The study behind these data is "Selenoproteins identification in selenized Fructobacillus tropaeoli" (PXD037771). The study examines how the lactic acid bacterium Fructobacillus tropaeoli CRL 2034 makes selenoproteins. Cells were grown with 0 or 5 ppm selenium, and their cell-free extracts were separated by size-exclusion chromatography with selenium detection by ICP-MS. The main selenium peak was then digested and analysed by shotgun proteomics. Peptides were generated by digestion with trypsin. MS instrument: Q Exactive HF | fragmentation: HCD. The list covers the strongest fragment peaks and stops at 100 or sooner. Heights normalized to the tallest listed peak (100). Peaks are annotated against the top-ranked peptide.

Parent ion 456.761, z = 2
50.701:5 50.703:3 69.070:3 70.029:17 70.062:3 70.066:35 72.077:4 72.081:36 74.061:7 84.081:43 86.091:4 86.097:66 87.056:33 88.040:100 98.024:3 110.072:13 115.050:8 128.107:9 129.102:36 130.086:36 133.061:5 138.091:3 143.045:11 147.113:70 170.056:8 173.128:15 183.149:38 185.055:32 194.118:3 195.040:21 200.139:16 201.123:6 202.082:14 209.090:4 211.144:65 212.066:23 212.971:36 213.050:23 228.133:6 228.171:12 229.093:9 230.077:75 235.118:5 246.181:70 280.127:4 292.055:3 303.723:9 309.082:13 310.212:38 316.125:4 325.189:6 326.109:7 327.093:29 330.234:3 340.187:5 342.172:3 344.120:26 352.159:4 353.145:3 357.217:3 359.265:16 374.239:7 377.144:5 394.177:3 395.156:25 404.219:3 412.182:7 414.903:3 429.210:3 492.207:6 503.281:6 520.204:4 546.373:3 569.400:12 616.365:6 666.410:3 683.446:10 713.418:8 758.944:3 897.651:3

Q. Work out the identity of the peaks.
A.
y1 +K: 147.113
y2 +V: 246.181
y3 +I: 359.265
y5 +IP: 569.400
y6 +N: 683.446
b2 +DN: 230.077
b3 +N: 344.120
y1-H2O: 129.102
y1-NH3: 130.086
y2-H2O: 228.171
b2-H2O: 212.066
b2-NH3: 213.050
b3-H2O: 326.109
b3-NH3: 327.093
a1: 88.040
a2: 202.082
a3: 316.125
internal IP-CO: 183.149
internal NI-CO: 200.139
internal IP: 211.144
internal NI: 228.133
internal NN: 229.093
internal PIV: 310.212
internal NIP: 325.189
imm P: 70.066
imm V: 72.081
imm K-NH3: 84.081
imm L/I: 86.097
imm N: 87.056

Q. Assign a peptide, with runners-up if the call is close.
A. DNNIPIVK
Estimated confidence: near certain, 99%

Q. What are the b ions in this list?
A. b2 and b3.

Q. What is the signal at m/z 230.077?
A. m/z 230.077: b2, the first 2 residues (DN), charge 1+.

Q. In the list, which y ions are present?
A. y1, y2, y3, y5 and y6.

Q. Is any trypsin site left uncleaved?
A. Count: 0.